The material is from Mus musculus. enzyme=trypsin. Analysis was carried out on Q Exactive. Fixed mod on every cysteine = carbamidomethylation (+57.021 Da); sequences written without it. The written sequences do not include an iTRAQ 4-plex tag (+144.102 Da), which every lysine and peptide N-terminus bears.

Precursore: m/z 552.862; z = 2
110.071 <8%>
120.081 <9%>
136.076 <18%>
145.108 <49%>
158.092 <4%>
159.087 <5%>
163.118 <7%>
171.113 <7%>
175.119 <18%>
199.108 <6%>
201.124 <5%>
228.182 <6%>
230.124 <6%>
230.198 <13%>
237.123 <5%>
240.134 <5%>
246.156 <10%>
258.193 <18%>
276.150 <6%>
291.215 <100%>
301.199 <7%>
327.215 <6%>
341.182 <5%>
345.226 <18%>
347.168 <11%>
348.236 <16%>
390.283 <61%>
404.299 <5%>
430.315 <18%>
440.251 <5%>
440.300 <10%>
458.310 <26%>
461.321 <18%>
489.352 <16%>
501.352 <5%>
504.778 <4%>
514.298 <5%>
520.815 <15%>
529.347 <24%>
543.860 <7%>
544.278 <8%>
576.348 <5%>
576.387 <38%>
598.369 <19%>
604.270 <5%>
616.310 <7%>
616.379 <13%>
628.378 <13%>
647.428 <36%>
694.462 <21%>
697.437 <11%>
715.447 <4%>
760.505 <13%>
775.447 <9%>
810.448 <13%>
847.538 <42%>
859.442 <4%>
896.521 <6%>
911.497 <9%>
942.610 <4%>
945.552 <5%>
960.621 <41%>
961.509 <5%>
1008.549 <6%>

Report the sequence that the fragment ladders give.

Precursor m/z 552.862 at 2+ works out to 1103.709 Da neutral mass.

The y series is read from the C-terminus and starts from water plus a proton (19.018):
y1 291.215: +272.197 = K(+144.10)
y2 390.283: +99.068 = V
y3 489.352: +99.069 = V
y4 576.387: +87.035 = S
y6 760.505: +184.118 = a gap that fits A + L/I (order open)
y7 847.538: +87.033 = S
Whole peptide (MH+) minus the last y ion: 257.18 = L/I with the terminal +144.10

Reading from the N-terminal end, the b series starts at a proton (1.007):
b1 258.193: +257.186 = L/I with the terminal +144.10
b2 345.226: +87.033 = S
b3 458.310: +113.084 = L/I
b4 529.347: +71.037 = A
b5 616.379: +87.032 = S
b6 715.447: +99.068 = V
From the last b ion up to MH+ less water: 371.26 = a gap that fits K(+144.10) + V (order open)

Peptide matched to the spectrum: LSLASVVK, computed mass 1103.716 Da. The masses do not tell L from I, so that choice is not read from the ladders.

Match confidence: secure
Ion assignments: 145.108 [cleaved tag], 201.124 [int(SL)], 230.198 [a1], 258.193 [b1], 291.215 [y1], 327.215 [b2-H2O], 345.226 [b2], 390.283 [y2], 430.315 [a3], 440.300 [b3-H2O], 458.310 [b3], 489.352 [y3], 501.352 [a4], 529.347 [b4], 543.860 [p-H2O++], 576.387 [y4], 598.369 [b5-H2O], 616.379 [b5], 697.437 [b6-H2O], 715.447 [b6], 760.505 [y6], 847.538 [y7]